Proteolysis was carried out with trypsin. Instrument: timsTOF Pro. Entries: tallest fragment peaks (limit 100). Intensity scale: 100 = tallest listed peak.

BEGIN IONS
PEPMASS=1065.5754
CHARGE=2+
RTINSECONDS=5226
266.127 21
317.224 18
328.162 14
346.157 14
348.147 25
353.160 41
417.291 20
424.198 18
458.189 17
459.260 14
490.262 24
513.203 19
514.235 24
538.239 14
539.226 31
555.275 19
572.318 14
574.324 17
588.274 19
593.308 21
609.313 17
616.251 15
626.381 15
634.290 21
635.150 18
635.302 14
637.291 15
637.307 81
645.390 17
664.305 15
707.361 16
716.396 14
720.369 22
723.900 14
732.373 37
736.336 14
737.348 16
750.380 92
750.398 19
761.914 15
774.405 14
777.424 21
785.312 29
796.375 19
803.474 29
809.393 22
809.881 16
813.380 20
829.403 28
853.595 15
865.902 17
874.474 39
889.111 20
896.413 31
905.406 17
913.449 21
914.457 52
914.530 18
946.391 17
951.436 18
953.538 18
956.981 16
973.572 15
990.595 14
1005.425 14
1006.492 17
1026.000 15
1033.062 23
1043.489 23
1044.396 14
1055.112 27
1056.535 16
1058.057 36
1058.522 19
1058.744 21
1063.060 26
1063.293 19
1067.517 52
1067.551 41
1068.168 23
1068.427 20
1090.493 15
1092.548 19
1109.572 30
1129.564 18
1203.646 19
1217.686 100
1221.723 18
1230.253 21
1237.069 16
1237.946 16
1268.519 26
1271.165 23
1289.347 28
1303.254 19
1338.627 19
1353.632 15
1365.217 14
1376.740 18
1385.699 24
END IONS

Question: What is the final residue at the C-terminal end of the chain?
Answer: R (arginine).

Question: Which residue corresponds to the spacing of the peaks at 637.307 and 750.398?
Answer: The match is leucine or isoleucine (L/I): gap 113.091, residue mass 113.084.

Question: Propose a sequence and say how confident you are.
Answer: SHQANVLYPFAVSLIESVR
How sure: 99%
Next best: none found

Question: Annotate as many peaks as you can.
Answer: 1217.69 = y(11), 637.31 = b(6), 353.16 = b(3), 732.37 = b(7)-H2O, 896.41 = b(8)-NH3, 803.47 = y(7), 490.26 = y(4), 913.45 = b(8), 750.40 = b(7), 424.20 = b(4), 953.54 = y(17)++, 609.31 = a(6), 973.57 = y(9), 538.24 = b(5)

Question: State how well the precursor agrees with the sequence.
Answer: Referenced to the computed m/z of 1065.5707, the error is +4.4 ppm.

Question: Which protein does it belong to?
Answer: Dynein heavy chain, cytoplasmic (EDS130_LOCUS21755, A0A814RNX3, Adineta ricciae), residues 803 to 821 (other genes whose proteins hold it: 8).